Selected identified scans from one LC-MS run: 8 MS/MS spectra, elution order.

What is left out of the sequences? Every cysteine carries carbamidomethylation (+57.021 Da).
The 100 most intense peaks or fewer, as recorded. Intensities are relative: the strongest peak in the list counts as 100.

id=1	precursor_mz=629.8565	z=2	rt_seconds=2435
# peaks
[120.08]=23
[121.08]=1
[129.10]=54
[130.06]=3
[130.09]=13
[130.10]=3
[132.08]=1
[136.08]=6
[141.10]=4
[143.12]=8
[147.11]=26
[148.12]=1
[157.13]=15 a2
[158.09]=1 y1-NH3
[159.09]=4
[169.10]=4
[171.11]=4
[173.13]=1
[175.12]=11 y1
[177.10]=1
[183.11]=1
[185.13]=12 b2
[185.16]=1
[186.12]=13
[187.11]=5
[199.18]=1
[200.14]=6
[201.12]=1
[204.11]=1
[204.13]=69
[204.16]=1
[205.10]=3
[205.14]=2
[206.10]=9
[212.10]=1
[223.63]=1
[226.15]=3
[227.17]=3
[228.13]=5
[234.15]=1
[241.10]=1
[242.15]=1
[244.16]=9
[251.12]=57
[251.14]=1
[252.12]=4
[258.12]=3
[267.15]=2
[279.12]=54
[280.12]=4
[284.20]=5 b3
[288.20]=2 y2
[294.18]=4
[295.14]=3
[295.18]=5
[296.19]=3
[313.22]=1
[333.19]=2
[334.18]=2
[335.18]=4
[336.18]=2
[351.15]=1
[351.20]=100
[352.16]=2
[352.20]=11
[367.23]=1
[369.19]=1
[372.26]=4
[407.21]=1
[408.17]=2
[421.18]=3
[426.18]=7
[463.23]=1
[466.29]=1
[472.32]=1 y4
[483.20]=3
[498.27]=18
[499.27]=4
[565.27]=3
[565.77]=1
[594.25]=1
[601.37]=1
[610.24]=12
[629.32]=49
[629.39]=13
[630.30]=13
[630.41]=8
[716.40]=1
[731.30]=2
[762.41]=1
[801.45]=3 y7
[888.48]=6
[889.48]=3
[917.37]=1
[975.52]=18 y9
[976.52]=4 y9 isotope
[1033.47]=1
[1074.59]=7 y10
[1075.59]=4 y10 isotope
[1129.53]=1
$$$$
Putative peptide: AIVSSSNQALLR
Certainty: high, 90%
Next best: none
Mods: none
Formula: C53H95N17O18

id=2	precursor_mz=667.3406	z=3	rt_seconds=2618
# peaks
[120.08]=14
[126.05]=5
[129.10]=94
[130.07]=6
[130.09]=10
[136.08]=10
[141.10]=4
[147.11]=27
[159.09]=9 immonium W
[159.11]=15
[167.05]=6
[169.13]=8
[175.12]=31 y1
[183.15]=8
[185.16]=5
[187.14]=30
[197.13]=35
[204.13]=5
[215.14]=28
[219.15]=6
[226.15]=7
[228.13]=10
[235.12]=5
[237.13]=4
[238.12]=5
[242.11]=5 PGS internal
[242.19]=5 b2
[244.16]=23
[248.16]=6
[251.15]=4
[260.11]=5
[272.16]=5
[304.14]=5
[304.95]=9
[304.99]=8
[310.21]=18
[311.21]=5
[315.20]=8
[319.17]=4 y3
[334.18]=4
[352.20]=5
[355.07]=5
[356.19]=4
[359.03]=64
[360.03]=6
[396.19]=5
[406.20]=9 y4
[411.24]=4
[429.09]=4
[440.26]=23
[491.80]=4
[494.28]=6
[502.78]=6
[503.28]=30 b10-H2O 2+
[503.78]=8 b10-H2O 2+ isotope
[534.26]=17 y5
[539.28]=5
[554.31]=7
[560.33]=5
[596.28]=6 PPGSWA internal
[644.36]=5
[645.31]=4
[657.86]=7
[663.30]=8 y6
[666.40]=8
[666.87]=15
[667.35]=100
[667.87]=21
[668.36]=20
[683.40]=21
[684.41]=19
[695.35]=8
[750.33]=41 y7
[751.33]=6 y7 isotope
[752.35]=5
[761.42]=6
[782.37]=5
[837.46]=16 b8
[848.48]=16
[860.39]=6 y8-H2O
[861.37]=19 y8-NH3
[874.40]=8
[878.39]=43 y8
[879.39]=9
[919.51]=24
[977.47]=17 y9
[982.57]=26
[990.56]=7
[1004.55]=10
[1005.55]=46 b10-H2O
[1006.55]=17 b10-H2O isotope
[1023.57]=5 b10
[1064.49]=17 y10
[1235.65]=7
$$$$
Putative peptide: KLPPGSWAVSVQSEQSGSR
Certainty: very high, 99%
Next best: none
Mods: none
Formula: C86H138N26O29

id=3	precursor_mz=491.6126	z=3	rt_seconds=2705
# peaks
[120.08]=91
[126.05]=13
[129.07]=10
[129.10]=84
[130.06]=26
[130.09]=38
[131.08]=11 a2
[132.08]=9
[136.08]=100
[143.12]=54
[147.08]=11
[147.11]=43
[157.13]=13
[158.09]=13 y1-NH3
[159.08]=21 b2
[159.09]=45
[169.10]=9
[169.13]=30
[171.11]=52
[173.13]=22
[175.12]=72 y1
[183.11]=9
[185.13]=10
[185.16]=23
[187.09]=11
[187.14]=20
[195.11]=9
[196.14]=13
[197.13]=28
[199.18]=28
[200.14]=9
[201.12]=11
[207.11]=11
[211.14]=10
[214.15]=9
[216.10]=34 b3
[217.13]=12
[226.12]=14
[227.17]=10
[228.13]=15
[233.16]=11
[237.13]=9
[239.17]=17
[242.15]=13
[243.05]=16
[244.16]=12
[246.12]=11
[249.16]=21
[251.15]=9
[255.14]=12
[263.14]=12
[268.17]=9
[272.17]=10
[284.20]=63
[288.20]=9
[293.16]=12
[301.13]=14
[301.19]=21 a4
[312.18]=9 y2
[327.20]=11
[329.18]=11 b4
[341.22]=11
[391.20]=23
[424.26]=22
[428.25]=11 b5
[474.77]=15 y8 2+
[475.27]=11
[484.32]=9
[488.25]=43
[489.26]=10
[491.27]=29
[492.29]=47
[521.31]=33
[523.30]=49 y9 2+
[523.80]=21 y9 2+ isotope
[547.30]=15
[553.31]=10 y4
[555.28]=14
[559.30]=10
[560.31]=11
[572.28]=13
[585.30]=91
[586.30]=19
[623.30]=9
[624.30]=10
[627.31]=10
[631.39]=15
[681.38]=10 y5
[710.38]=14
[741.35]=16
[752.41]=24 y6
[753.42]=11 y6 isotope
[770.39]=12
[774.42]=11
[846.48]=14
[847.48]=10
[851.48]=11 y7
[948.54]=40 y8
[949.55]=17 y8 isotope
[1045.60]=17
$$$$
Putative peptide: TGGIVPPVAQQLHR
Certainty: very high, 99%
Next best: none
Mods: none
Formula: C65H109N21O18

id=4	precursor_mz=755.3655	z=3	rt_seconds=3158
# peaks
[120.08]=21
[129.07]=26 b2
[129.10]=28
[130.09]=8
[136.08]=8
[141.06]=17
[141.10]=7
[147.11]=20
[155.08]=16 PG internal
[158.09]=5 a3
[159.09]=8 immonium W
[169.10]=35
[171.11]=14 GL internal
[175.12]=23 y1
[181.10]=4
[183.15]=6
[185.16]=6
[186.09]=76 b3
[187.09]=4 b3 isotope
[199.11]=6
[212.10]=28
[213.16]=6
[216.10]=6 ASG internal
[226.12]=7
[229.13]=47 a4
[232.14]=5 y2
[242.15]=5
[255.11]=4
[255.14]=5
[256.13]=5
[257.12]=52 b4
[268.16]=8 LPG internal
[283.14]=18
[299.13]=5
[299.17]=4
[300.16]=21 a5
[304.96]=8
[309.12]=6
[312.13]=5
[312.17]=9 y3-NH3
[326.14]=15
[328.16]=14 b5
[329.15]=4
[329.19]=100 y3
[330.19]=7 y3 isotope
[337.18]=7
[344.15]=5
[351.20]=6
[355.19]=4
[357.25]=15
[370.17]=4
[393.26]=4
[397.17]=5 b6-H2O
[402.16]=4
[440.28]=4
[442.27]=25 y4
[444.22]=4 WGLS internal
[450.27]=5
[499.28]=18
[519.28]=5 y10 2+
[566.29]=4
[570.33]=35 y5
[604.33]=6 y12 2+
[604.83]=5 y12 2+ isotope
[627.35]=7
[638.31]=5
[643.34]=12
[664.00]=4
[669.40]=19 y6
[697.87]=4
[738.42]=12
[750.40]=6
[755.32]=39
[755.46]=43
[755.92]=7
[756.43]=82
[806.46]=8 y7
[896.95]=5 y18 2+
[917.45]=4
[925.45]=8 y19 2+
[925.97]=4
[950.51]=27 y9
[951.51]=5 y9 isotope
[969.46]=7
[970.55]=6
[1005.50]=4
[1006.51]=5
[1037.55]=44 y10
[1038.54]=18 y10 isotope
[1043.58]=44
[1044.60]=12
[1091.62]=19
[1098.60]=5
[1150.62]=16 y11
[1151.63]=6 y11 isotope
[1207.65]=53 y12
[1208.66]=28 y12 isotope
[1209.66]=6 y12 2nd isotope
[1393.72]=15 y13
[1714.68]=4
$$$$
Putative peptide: AGGAASGGGGNNWGLSGSHVQLPGR
Certainty: very high, 99%
Next best: none
Mods: none
Formula: C94H146N34O32

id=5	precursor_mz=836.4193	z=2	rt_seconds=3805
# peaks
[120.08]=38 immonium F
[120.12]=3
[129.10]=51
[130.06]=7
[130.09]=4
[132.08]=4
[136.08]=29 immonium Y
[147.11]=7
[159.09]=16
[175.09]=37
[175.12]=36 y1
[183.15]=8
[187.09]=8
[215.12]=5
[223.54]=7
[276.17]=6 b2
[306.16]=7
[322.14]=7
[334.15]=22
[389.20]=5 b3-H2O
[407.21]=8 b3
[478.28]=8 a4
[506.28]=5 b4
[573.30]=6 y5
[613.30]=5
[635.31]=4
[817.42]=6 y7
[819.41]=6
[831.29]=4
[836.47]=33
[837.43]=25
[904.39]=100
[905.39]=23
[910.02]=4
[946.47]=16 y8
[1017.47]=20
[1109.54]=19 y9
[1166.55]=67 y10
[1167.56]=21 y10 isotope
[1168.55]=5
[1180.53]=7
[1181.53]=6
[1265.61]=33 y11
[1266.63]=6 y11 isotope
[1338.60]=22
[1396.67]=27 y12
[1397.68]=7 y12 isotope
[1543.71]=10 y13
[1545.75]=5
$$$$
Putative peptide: KFMVGYEMLAQAQR
Certainty: very high, 99%
Next best: none
Mods: none
Formula: C74H118N20O20S2

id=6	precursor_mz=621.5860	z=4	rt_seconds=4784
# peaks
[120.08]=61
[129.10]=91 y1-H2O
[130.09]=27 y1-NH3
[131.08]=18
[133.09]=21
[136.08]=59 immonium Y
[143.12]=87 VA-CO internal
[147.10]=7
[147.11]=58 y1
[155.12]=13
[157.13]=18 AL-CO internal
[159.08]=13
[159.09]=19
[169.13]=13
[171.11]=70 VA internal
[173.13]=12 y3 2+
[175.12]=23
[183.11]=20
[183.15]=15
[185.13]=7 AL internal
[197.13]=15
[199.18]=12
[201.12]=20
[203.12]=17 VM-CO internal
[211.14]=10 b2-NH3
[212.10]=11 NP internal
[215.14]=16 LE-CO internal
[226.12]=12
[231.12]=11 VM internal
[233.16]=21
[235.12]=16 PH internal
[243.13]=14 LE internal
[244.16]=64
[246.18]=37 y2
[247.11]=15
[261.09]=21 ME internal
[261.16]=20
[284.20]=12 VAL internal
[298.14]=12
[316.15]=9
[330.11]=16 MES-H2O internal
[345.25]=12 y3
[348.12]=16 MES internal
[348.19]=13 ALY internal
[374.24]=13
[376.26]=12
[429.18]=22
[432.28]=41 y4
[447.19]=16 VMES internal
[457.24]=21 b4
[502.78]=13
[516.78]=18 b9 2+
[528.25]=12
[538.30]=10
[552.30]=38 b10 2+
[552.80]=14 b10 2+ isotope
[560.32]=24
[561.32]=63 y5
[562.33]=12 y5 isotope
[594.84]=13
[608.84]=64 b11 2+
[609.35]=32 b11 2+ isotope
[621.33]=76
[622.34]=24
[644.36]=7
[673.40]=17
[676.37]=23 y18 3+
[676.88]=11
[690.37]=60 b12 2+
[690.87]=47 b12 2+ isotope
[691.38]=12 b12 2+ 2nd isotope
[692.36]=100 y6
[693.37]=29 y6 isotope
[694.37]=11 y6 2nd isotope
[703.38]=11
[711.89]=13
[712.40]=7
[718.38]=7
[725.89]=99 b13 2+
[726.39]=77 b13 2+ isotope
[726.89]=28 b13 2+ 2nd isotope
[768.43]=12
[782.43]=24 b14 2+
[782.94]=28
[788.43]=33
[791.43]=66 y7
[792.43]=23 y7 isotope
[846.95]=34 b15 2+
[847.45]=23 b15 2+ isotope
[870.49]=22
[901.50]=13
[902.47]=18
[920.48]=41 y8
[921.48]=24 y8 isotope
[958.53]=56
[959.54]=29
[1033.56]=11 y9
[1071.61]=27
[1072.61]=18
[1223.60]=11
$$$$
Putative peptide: KVNDKNPHVALYALEVMESVVK
Certainty: very high, 99%
Next best: none
Mods: none
Formula: C111H183N29O33S

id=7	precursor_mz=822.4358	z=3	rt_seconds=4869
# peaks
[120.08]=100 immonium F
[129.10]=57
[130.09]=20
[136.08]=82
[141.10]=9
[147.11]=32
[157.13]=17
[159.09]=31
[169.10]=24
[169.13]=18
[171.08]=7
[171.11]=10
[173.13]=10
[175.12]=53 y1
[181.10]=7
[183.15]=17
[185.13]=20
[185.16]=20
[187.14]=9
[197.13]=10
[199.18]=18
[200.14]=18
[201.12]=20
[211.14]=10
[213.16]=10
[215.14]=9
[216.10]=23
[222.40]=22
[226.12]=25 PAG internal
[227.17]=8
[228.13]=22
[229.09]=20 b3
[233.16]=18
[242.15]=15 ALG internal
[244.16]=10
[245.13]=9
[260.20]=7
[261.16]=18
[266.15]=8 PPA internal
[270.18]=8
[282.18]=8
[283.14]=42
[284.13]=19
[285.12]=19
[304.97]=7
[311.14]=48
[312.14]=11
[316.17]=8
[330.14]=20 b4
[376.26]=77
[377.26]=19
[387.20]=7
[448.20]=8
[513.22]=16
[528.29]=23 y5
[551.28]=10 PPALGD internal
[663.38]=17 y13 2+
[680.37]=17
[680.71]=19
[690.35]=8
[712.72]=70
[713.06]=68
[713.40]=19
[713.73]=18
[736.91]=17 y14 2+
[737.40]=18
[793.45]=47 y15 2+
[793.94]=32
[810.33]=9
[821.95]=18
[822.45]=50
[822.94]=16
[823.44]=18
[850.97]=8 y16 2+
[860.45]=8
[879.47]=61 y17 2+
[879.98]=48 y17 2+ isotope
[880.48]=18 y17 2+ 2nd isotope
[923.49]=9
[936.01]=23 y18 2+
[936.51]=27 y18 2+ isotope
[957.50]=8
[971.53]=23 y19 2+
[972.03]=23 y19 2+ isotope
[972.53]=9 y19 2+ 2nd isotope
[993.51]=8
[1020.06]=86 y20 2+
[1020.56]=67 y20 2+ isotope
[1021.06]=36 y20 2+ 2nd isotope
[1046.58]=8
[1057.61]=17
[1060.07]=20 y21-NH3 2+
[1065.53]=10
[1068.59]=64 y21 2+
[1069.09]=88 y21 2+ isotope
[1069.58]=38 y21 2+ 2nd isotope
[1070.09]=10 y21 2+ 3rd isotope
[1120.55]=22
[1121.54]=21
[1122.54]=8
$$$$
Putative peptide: GGNTPPALGDLFAGGFPVLRPAGQR
Certainty: very high, 99%
Next best: none
Mods: none
Formula: C111H173N33O31

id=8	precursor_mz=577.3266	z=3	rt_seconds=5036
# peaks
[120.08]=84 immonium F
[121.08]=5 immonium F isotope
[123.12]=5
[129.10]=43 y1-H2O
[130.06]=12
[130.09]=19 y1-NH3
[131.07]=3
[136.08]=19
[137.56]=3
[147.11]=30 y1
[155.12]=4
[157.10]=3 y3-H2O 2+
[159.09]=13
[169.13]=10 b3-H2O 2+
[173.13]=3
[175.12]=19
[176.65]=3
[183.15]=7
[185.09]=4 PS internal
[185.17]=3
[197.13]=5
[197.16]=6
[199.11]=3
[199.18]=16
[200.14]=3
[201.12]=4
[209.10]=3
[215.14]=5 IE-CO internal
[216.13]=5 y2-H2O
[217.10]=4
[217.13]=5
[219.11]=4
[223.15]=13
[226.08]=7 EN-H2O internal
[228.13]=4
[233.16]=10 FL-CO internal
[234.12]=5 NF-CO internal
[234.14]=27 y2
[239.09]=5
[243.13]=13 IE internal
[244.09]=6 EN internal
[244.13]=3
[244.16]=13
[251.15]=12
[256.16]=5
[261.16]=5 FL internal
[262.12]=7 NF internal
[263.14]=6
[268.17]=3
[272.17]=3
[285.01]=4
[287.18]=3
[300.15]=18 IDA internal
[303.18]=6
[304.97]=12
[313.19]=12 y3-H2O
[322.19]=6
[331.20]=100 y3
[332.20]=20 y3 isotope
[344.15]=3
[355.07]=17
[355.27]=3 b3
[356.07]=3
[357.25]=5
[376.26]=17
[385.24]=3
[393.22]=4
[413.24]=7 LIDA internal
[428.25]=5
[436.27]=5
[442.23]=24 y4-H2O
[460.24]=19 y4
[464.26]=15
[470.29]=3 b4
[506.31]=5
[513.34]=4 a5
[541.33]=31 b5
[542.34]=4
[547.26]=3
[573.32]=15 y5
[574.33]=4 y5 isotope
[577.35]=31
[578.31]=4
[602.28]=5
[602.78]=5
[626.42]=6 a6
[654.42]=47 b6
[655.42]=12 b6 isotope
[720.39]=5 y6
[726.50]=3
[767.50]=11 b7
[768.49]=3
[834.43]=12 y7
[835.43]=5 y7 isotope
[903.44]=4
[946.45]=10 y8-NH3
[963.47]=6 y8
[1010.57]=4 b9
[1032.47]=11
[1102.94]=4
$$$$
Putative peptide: KLIDALIENFLEPSK
Certainty: very high, 99%
Next best: none
Mods: none
Formula: C80H132N18O24

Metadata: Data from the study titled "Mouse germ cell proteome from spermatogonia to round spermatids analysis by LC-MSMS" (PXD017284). Sample species: Mus musculus. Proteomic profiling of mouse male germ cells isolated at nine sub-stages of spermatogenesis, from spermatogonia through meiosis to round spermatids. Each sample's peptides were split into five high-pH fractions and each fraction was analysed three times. Recorded for this sample: material: male germ cells; fraction: fraction 5. The proteins underwent trypsin digestion. Data were collected with HCD fragmentation on Q Exactive HF.